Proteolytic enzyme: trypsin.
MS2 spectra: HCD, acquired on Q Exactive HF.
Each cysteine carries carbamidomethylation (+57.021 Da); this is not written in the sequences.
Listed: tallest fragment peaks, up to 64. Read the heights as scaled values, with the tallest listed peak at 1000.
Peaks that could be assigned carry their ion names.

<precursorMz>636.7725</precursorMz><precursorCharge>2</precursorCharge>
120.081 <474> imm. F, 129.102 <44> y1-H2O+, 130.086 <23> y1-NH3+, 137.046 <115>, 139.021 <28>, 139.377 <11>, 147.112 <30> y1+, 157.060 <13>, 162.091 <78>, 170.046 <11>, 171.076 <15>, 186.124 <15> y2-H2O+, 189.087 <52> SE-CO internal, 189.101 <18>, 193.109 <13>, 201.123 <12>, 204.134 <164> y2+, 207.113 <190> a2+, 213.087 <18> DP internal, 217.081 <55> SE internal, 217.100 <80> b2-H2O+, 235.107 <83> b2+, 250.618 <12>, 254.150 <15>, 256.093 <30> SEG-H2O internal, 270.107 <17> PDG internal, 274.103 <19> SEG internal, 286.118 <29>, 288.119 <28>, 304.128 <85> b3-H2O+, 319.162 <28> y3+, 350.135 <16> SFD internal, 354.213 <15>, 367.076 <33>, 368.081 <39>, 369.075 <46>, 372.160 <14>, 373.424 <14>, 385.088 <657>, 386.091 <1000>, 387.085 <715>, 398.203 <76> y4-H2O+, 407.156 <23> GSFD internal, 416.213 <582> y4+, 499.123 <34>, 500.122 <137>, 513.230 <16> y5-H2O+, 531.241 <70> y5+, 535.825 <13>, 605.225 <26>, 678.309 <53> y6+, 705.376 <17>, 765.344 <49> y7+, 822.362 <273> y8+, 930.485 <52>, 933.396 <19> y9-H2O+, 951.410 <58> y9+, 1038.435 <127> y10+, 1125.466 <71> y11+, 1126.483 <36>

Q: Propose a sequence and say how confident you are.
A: FSSEGSFDPDGK, 0.99